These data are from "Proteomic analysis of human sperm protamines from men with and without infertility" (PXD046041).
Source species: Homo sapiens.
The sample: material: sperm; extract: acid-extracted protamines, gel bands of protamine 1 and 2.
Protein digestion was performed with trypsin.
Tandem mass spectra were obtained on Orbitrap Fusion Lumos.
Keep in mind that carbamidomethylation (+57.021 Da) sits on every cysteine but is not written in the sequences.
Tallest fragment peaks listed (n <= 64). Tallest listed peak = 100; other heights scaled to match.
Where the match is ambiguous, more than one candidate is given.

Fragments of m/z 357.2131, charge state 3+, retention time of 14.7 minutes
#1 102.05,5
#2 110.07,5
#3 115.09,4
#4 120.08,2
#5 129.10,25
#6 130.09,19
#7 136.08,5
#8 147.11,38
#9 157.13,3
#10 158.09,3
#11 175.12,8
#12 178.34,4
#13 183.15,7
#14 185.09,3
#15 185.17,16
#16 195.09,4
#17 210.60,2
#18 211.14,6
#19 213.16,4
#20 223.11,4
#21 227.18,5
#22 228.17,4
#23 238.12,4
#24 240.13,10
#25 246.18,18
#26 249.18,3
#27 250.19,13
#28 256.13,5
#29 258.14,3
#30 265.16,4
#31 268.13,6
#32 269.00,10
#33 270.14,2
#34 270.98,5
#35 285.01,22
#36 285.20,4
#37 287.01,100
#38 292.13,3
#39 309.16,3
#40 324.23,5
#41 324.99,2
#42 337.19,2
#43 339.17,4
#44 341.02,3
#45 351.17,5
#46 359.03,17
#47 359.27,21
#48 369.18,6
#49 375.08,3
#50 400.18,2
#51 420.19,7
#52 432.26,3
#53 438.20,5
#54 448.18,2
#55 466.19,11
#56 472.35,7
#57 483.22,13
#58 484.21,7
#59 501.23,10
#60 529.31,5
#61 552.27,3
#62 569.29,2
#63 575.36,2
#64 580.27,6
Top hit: EKENPLLVK
Conf.: 0.99
Other candidates: -
Precursor mass error: -0.4 ppm; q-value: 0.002; From protein: Spermatogenesis-associated protein 32 (SPATA32, Q96LK8); Location: 363-371; Observed mass: 1068.617 Da
Peak labels:
#1 102.05,5 "a1"
#2 110.07,5 "?"
#3 115.09,4 "?"
#4 120.08,2 "?"
#5 129.10,25 "y1-H2O"
#6 130.09,19 "y1-NH3"
#7 136.08,5 "?"
#8 147.11,38 "y1"
#9 157.13,3 "?"
#10 158.09,3 "?"
#11 175.12,8 "?"
#12 178.34,4 "?"
#13 183.15,7 "?"
#14 185.09,3 "b3-H2O^2"
#15 185.17,16 "?"
#16 195.09,4 "?"
#17 210.60,2 "?"
#18 211.14,6 "?"
#19 213.16,4 "?"
#20 223.11,4 "?"
#21 227.18,5 "?"
#22 228.17,4 "y2-H2O"
#23 238.12,4 "?"
#24 240.13,10 "b2-H2O"
#25 246.18,18 "y2"
#26 249.18,3 "?"
#27 250.19,13 "?"
#28 256.13,5 "?"
#29 258.14,3 "b2"
#30 265.16,4 "?"
#31 268.13,6 "?"
#32 269.00,10 "?"
#33 270.14,2 "?"
#34 270.98,5 "?"
#35 285.01,22 "?"
#36 285.20,4 "y5^2"
#37 287.01,100 "?"
#38 292.13,3 "?"
#39 309.16,3 "?"
#40 324.23,5 "internal PLL"
#41 324.99,2 "?"
#42 337.19,2 "?"
#43 339.17,4 "?"
#44 341.02,3 "?"
#45 351.17,5 "?"
#46 359.03,17 "?"
#47 359.27,21 "y3"
#48 369.18,6 "b3-H2O"
#49 375.08,3 "?"
#50 400.18,2 "?"
#51 420.19,7 "?"
#52 432.26,3 "?"
#53 438.20,5 "?"
#54 448.18,2 "?"
#55 466.19,11 "?"
#56 472.35,7 "y4"
#57 483.22,13 "b4-H2O"
#58 484.21,7 "b4-NH3"
#59 501.23,10 "b4"
#60 529.31,5 "?"
#61 552.27,3 "?"
#62 569.29,2 "?"
#63 575.36,2 "?"
#64 580.27,6 "b5-H2O"